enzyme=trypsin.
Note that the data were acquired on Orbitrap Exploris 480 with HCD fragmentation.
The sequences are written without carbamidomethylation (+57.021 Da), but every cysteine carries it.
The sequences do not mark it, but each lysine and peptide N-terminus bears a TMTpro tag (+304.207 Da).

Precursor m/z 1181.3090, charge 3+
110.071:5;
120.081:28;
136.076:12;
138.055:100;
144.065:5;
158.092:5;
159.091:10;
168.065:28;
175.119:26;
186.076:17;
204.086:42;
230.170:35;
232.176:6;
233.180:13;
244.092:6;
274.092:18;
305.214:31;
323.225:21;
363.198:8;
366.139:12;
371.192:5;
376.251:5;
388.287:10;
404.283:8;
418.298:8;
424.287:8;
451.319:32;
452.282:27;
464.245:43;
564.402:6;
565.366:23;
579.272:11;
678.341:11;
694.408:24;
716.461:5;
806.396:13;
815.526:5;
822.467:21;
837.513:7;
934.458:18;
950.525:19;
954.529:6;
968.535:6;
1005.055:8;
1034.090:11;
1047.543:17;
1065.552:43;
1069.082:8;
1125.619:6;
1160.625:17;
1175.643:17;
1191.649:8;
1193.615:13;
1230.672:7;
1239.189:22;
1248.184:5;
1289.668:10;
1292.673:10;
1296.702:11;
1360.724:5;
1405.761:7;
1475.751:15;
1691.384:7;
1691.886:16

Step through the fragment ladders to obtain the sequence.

The precursor appears at m/z 1181.3090 with charge 3+; its neutral mass is 3540.905 Da.

y series from the C-terminal end, starting value H2O + H+ (19.018):
y1 175.119: +156.101 = R
y3 363.198: +188.079 = tentatively G + M, or S + T, order unknown
y4 464.245: +101.047 = T
y5 579.272: +115.027 = D
y6 678.341: +99.069 = V
y7 806.396: +128.055 = Q
y8 934.458: +128.062 = Q
y9 1047.543: +113.085 = L/I
y10 1160.625: +113.082 = L/I
y11 1289.668: +129.043 = E
y12 1475.751: +186.083 = W
Taking the last y ion from MH+ leaves 2066.16 = a gap of unknown composition

Stepping through the b ions from the N-terminus, beginning from a proton (1.007):
b1 452.282: +451.275 = F with the terminal +304.21
b2 565.366: +113.084 = L/I
b3 694.408: +129.042 = E
b4 822.467: +128.059 = Q
b5 950.525: +128.058 = Q
b6 1065.552: +115.027 = possibly D
b7 1193.615: +128.063 = Q
b8 1292.673: +99.058 = V
b9 1405.761: +113.088 = L/I

Across the two ladders, b 1405.761 to the complement of y 1475.751: 661.41 = a gap of unknown composition

Result: FLEQQ(115.027 Da)QVL(661.41 Da)WELLQQVDT(188.079 Da)R, incomplete where a mass is shown. L = Leu or Ile.

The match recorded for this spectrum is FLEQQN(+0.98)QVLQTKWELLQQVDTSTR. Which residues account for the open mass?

115.027 = N(+0.98) (calculated 115.027)
661.41 = QTK(+304.21) (calculated 661.408)
188.079 = ST (calculated 188.080)
The whole peptide comes to 3540.907 Da, against 3540.905 measured.

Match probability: 99%
Peak identities: 175.119 -> y1+; 363.198 -> y3+; 464.245 -> y4+; 579.272 -> y5+; 678.341 -> y6+; 806.396 -> y7+; 934.458 -> y8+; 1047.543 -> y9+; 1160.625 -> y10+; 1289.668 -> y11+; 1475.751 -> y12+; 954.529 -> y13++; 1005.055 -> y14++; 1069.082 -> y15++; 1125.619 -> y16++; 1239.189 -> y18++; 1296.702 -> y19++; 1360.724 -> y20++; 452.282 -> b1+; 565.366 -> b2+; 694.408 -> b3+; 822.467 -> b4+; 950.525 -> b5+; 1065.552 -> b6+; 1193.615 -> b7+; 1292.673 -> b8+; 1405.761 -> b9+; 1034.090 -> b12++; 1191.649 -> b14++; 1248.184 -> b15++; 158.092 -> y1-NH3+; 1230.672 -> y18-NH3++; 424.287 -> a1+; 1175.643 -> parent-NH3+++; 244.092 -> internal-QN(+0.98); 371.192 -> internal-LEQ; 120.081 -> F immonium; 159.091 -> W immonium; 305.214 -> tag ion